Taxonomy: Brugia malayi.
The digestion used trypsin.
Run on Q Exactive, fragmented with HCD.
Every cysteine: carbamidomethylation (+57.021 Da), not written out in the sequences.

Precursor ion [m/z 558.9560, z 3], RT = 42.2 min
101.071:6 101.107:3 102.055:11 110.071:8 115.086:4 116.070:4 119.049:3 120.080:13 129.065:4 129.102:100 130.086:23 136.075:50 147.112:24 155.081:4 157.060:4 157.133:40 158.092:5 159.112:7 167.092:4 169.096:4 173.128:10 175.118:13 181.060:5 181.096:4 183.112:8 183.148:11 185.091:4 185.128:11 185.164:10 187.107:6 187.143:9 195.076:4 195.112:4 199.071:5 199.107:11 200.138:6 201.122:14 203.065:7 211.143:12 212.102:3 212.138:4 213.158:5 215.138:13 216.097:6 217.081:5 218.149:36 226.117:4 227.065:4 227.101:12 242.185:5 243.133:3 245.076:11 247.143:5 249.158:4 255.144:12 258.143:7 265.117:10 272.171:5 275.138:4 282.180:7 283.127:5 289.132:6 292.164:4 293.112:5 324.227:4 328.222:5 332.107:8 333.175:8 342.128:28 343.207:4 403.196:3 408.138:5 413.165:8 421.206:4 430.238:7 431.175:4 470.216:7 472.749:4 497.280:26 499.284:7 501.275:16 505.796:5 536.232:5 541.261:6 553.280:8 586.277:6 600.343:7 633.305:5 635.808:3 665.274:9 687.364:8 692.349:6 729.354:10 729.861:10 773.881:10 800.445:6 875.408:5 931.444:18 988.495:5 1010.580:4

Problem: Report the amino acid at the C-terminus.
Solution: That is lysine (K).

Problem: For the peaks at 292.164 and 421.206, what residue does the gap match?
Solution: With a residue mass of 129.043, glutamate (E) matches the gap of 129.042.

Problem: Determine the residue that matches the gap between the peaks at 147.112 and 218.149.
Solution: The residue matching the gap of 71.037 is alanine (A), residue mass 71.037.

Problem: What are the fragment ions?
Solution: [(147.112, "y1"), (218.149, "y2"), (333.175, "y3"), (167.092, "y3 2+"), (687.364, "y6"), (800.445, "y7"), (1010.580, "y9"), (505.796, "y9 2+"), (692.349, "y12 2+"), (773.881, "y13 2+"), (292.164, "b2"), (421.206, "b3"), (536.232, "b4"), (665.274, "b5"), (875.408, "b7"), (988.495, "b8"), (729.354, "b12 2+"), (129.102, "y1-H2O"), (130.086, "y1-NH3"), (200.138, "y2-H2O"), (201.122, "y2-NH3"), (541.261, "y5-H2O"), (497.280, "y9-NH3 2+"), (275.138, "b2-NH3"), (403.196, "b3-H2O"), (101.107, "a1"), (553.280, "precursor-NH3 3+"), (324.227, "internal PLL"), (342.128, "internal DEP"), (408.138, "internal YED"), (413.165, "internal PEDA"), (102.055, "immonium E"), (136.075, "immonium Y"), (729.861, "b12 2+ M+1")]

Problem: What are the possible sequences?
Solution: KYEDEPLLKPEDAK, 99%
Further peaks fit a co-eluting peptide: AISDEVASAPR [z=2] - y1 175.118, b2 185.128, y2 272.171, y3 343.207, y4 430.238, y5 501.275, y6 600.343, y9 931.444